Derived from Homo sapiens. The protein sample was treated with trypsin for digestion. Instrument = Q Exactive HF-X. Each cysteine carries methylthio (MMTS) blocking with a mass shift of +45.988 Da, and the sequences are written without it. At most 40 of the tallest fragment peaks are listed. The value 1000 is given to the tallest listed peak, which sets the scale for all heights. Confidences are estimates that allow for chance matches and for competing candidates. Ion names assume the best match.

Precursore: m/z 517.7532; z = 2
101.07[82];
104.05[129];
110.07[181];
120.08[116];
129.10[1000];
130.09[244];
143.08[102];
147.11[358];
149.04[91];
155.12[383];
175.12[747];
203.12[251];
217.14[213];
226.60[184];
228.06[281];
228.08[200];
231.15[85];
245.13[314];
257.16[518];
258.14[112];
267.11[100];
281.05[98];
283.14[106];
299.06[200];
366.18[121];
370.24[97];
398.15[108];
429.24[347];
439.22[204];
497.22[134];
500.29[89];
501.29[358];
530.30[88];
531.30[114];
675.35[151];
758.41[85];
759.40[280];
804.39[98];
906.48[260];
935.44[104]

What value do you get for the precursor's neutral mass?
1033.492 Da, found by subtracting 1.00728 from the m/z and multiplying the difference by 2.

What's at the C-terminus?
Lysine, K.

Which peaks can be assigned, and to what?
129.10 y1-H2O
147.11 y1
203.12 a2
130.09 y1-NH3
439.22 y3
110.07 imm H
675.35 y5
497.22 b4
104.05 imm M
366.18 internal EHV
258.14 y2-H2O
398.15 internal MEH
935.44 y7
804.39 y6

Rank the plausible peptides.
VMEHVYEK
Certainty: very strong, 99%

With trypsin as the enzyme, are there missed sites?
Missed cleavages: none.

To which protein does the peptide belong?
WD repeat-containing protein 48 (WDR48, Q8TAF3), residues 596 to 603.

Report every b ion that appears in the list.
b4.